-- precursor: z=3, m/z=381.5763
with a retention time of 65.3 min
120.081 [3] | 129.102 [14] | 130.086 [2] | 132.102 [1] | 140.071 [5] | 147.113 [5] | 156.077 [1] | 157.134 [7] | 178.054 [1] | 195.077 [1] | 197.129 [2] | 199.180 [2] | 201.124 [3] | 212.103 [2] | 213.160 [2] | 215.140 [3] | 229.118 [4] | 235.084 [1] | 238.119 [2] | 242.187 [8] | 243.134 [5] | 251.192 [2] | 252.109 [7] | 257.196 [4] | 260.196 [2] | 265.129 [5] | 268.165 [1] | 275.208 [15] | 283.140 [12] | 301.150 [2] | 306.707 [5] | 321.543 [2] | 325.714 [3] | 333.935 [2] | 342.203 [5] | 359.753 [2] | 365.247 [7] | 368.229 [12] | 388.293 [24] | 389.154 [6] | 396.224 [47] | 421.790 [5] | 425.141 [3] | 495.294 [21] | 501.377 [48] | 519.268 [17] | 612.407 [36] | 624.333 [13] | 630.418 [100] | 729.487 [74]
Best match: VSNDLLLKIK 0.50; alternatively VSNLDLLKIK 0.45
Observed mass: 1141.707 Da
Peak labels for the leading candidate: y1-H2O = 129.102 | y1-NH3 = 130.086 | y1 = 147.113 | y2-H2O = 242.187 | y4++ = 251.192 | y2 = 260.196 | b3-H2O = 283.140 | b3 = 301.150 | internal DLL = 342.203 | y3 = 388.293 | y7++ = 421.790 | y4 = 501.377 | b6-H2O = 624.333

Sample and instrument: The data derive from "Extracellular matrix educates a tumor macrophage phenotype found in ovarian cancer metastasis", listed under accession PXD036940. Organism(s): Homo sapiens. The digest was prepared with trypsin. Note that the instrument was Q Exactive.